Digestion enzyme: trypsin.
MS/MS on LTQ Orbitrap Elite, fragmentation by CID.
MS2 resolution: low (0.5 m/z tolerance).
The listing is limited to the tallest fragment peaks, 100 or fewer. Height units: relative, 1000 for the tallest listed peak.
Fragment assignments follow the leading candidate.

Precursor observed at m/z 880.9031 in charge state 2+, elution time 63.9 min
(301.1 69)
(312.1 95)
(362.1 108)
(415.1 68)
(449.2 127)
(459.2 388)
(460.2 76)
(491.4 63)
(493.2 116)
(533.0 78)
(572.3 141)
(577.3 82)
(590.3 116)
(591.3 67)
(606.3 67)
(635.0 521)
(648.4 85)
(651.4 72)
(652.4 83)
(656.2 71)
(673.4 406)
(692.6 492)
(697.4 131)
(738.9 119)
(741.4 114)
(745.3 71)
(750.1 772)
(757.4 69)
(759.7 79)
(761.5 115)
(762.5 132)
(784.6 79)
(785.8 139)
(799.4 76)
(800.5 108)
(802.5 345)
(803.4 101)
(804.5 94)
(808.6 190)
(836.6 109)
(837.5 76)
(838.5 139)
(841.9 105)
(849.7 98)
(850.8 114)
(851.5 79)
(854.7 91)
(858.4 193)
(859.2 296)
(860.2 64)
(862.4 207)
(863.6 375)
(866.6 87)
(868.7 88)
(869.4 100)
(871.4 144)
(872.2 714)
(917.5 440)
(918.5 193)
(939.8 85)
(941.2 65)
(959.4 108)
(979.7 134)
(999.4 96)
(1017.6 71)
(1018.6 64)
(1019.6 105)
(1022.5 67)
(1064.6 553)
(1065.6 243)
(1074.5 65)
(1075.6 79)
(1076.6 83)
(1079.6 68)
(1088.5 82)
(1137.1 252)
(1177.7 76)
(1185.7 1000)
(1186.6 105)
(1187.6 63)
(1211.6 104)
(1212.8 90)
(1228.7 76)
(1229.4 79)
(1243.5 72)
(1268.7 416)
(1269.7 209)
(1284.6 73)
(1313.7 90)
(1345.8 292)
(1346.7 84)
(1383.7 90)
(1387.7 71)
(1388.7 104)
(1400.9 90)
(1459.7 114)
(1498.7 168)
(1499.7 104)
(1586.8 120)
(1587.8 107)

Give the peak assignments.
312.1 = y2 | 459.2 = y3 | 460.2 = y3 isotope | 493.2 = b4 | 533.0 = y8++ | 572.3 = y4 | 606.3 = y9++ | 635.0 = y10++ | 673.4 = y5 | 692.6 = y11++ | 697.4 = b6 | 750.1 = y12++ | 784.6 = y6-H2O | 799.4 = y13++ | 802.5 = y6 | 803.4 = y6 isotope | 872.2 = parent-H2O++ | 917.5 = y7 | 918.5 = y7 isotope | 959.4 = b8 | 1064.6 = y8 | 1065.6 = y8 isotope | 1088.5 = b9 | 1211.6 = y9 | 1212.8 = y9 isotope | 1268.7 = y10 | 1269.7 = y10 isotope | 1284.6 = b11-H2O | 1383.7 = y11 | 1498.7 = y12 | 1499.7 = y12 isotope | 1586.8 = b13 | 1587.8 = b13 isotope

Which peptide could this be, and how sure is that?
YVDDGFFDETIFHR
Estimated probability: 99%